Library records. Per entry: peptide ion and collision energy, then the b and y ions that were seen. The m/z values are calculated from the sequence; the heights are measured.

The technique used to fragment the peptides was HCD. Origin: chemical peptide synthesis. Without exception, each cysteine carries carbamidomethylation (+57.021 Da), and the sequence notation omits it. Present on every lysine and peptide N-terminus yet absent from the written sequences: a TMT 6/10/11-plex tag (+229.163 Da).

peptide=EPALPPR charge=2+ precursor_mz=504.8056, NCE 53
175.119/65 y1
272.172/21 y2
359.213/100 b1
369.224/42 y3
456.266/51 b2
482.309/6 y4
527.303/90 b3
553.346/5 y5
640.387/15 b4
650.398/20 y6

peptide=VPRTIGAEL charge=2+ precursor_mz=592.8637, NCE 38
132.102/15 y1
261.145/7 y2
329.239/100 b1
332.182/2 y3
342.224/16 b4^2+
389.203/3 y4
398.766/8 b5^2+
426.291/2 b2
427.276/13 b6^2+
462.795/18 b7^2+
502.287/3 y5
527.316/87 b8^2+
582.393/4 b3
603.335/2 y6
683.440/1 b4
759.436/2 y7
796.524/1 b5
853.546/3 b6
856.489/99 y8
924.583/5 b7
1053.625/4 b8

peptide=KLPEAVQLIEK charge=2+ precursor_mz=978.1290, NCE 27
376.276/82 y1
505.318/50 y2
587.428/80 b1
612.889/9 b7^2+
618.402/25 y3
669.431/21 b8^2+
700.512/100 b2
725.974/19 b9^2+
731.486/12 y4
790.495/11 b10^2+
859.545/17 y5
926.608/20 b4
958.613/12 y6
997.645/8 b5
1029.651/20 y7
1096.713/13 b6
1224.772/14 b7
1255.746/77 y9
1337.856/13 b8
1368.830/27 y10
1450.940/17 b9
1579.982/18 b10

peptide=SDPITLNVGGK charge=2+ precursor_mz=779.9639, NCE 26
317.202/5 b1
376.276/3 y1
432.229/100 b2
433.297/3 y2
490.319/15 y3
529.282/1 b3
564.353/2 y9^2+
589.387/6 y4
642.366/8 b4
703.430/12 y5
743.414/5 b5
816.514/7 y6
856.498/6 b6
917.562/9 y7
970.541/6 b7
1030.646/1 y8
1069.609/7 b8
1127.699/74 y9
1242.725/4 y10

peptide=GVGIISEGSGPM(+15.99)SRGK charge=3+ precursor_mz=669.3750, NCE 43
287.192/67 b1
295.203/37 y3^2+
338.719/32 y4^2+
376.276/18 y1
386.260/38 b2
412.237/2 y5^2+
433.297/66 y2
443.282/79 b3
556.366/100 b4
561.300/2 y9^2+
589.398/3 y3
676.430/3 y4
756.482/19 b6
885.524/19 b7
942.546/7 b8
1029.578/8 b9
1086.599/8 b10
1630.842/3 b15

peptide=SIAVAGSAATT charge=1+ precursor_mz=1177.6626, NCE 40
317.202/64 b1
430.286/65 b2
501.323/100 b3
600.392/33 b4
671.429/11 b5
728.450/10 b6
815.482/7 b7
886.520/2 b8

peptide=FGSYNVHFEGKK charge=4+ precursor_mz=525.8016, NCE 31
376.276/4 y1
377.239/1 b1
395.781/12 y3^2+
401.913/32 y6^3+
434.260/2 b2
434.936/4 y7^3+
460.302/33 y4^2+
472.950/1 y8^3+
517.766/12 b7^2+
521.292/15 b3
533.837/100 y5^2+
575.323/3 y11^3+
575.644/2 b11^3+
591.301/2 b8^2+
602.366/54 y6^2+
651.900/6 y7^2+
655.822/2 b9^2+
684.355/15 b4
708.922/3 y8^2+
798.398/42 b5
862.480/2 y11^2+
897.467/30 b6

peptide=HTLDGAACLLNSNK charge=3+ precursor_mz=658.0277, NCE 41
184.118/1 b1^2+
234.642/5 b2^2+
291.184/4 b3^2+
348.698/18 b4^2+
367.229/23 b1
376.276/40 y1
377.208/100 b5^2+
412.727/54 b6^2+
448.245/11 b7^2+
468.277/21 b2
490.319/28 y2
528.261/1 b8^2+
577.351/34 y3
581.361/14 b3
691.394/43 y4
696.388/33 b4
753.409/28 b5
804.478/15 y5
824.446/42 b6
895.484/39 b7
917.562/3 y6
1055.514/11 b8
1168.598/2 b9

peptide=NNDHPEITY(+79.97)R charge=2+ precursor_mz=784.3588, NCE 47
175.119/49 y1
344.213/18 b1
418.149/11 y2
458.256/19 b2
468.722/12 b6^2+
519.196/9 y3
573.283/100 b3
632.280/15 y4
710.342/21 b4
858.376/19 y6
995.435/7 y7

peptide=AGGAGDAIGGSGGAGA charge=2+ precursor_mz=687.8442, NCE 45
147.076/14 y2
218.114/3 y3
301.207/9 b1
358.229/4 b2
415.250/9 b3
486.287/12 b4
543.309/7 b5
658.336/100 b6
729.373/61 b7
842.457/7 b8
899.478/4 b9
956.500/1 b10

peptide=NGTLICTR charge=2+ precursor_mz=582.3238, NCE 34
175.119/62 y1
276.167/18 y2
344.213/39 b1
401.235/11 b2
436.197/12 y3
502.282/28 b3
549.281/12 y4
615.366/100 b4
662.365/11 y5
728.450/82 b5
763.413/8 y6
820.435/35 y7
888.481/24 b6
989.529/16 b7